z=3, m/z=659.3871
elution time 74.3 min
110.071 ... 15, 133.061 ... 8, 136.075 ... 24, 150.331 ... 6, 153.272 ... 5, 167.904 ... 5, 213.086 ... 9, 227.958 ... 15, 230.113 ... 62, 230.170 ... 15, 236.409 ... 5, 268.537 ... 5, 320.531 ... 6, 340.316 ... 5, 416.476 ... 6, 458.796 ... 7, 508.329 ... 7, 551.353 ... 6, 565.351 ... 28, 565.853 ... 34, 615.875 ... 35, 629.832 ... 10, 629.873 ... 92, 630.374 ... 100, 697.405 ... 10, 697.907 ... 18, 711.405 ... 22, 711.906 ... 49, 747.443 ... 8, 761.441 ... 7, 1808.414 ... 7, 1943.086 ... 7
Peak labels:
- y1 +N, 133.06
- y2 +P, 230.11
- b4++, 458.80
- b5++ +V, 508.33
- b6++ +N, 565.35
- b7++ +E, 629.87
- b8++ +Y, 711.41
- y2-NH3, 213.09
- imm. Y, 136.08
- whole tag, 230.17
- b6++ iso1, 565.85
- b7++ iso1, 630.37
Best hit: [TMT6plex]-K[TMT6plex]IESVNEYVLIPN
Chance of being right: 99%
Not ruled out: none in contention
Backbone bonds with an ion: 7 of 12
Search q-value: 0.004
Precursor neutral mass: 1975.139 Da
Stretches of unproven order: K1-S4, V9-I11

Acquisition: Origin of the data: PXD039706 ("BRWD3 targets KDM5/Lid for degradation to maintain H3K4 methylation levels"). The biological material was derived from Drosophila melanogaster. Recorded for this sample: material: embryos; time: 18-24 h after egg laying; extract: anti-HA immunoprecipitation; mixed conditions: BRWD3-HA IP and Oregon-R control IP, 3 replicates each. Cleaved with trypsin. MS/MS on Orbitrap Fusion, fragmentation by HCD.